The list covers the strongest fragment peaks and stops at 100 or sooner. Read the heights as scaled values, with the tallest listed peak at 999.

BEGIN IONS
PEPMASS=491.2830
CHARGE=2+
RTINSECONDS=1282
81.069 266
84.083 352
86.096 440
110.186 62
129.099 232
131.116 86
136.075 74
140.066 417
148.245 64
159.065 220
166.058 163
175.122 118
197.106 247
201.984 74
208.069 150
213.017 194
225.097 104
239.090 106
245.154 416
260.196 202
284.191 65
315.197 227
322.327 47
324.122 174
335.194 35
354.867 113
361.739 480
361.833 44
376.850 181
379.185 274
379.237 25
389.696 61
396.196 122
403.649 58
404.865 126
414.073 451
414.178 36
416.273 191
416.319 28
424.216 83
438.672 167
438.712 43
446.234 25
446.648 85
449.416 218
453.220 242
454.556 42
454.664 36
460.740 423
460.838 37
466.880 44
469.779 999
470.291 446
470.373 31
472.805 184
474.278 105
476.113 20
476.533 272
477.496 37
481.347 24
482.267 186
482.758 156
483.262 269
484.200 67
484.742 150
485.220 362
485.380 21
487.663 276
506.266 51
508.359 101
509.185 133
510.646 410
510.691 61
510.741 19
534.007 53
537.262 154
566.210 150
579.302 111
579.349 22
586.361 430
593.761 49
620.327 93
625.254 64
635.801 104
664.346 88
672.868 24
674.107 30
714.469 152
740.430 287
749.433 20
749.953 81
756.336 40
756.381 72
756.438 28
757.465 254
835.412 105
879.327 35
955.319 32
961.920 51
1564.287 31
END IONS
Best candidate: SHK[+43.0058]GLLQR (35%)
Neutral mass: 980.551 Da
Peak assignments: [(86.096, "immonium L/I"), (197.106, "a2"), (225.097, "b2"), (379.237, "y6^2"), (396.196, "b3"), (453.220, "b4"), (586.361, "y5"), (740.430, "y6-NH3"), (757.465, "y6")]

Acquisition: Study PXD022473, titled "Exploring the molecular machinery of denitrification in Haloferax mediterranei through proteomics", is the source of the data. The biological source of the sample is Haloferax mediterranei ATCC 33500. Experimental condition: strain: R-4 (ATCC 33500); material: membrane fraction (detergent micelles); genotype: wild type; treatment: anaerobic with 50 mM nitrate (denitrifying); time: 6 days anaerobic incubation; medium: 20% salt water with 0.5% yeast extract; extract: Triton X-100 solubilised membrane proteins; method: reversed-phase peptide LC, positive ESI QTOF, Auto MS/MS. Proteolytic enzyme: trypsin. The spectra were recorded with CID fragmentation.